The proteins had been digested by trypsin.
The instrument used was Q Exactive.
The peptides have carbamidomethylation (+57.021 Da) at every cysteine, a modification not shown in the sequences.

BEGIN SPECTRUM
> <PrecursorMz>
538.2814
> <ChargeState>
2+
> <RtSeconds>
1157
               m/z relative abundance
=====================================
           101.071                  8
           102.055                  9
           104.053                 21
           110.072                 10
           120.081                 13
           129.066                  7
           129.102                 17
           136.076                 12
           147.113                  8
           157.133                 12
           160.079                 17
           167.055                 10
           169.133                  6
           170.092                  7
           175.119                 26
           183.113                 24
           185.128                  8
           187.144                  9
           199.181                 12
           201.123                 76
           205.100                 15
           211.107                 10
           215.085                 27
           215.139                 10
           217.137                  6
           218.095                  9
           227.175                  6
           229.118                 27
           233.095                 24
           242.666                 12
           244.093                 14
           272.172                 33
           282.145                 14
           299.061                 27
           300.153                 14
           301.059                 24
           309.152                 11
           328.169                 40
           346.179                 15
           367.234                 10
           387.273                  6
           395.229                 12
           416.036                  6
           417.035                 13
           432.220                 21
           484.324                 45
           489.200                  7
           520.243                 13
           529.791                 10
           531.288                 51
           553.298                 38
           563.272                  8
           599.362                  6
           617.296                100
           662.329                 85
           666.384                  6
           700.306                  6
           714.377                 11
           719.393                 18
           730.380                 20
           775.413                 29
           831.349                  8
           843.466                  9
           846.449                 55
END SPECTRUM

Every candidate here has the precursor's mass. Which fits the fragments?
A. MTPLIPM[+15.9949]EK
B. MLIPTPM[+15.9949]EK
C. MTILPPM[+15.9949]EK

C, MTILPPM[+15.9949]EK. Matched b and y ions: 4 for A, 2 for B and 8 for C.

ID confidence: 99%
Peaks accounted for: 617.296 y5, 328.169 b3-H2O, 553.298 y5-CH4SO, 215.085 b2-H2O, 233.095 b2, 104.053 imm M, 730.380 y6, 129.102 y1-H2O, 205.100 a2, 346.179 b3, 520.243 y4, 309.152 y5++, 843.466 y7, 102.055 imm E, 147.113 y1, 666.384 y6-CH4SO